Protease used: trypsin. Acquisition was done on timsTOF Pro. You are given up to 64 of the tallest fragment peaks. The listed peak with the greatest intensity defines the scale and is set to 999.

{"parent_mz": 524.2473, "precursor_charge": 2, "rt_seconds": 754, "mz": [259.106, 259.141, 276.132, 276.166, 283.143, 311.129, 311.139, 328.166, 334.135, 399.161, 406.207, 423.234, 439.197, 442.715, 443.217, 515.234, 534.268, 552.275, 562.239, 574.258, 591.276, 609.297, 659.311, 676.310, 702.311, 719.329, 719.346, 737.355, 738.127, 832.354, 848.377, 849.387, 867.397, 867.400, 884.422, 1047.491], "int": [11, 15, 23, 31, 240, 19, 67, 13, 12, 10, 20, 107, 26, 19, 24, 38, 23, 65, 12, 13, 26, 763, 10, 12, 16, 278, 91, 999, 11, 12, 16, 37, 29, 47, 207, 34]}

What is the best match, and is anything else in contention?
1. YFQGEFTR (99%)

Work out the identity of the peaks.
y6: 737.355
y5: 609.297
a2: 283.143
y7: 884.422
y3: 423.234
y6-H2O: 719.346
b2: 311.139
y4: 552.275
y7-NH3: 867.400
p: 1047.491
y2: 276.166
b3: 439.197
int. FQ: 276.132
y4-H2O: 534.268
y3-NH3: 406.207
y7++: 442.715
y2-NH3: 259.141

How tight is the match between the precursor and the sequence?
Against the calculated m/z of 524.2483, the error is -2.0 ppm.

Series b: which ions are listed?
b2 and b3.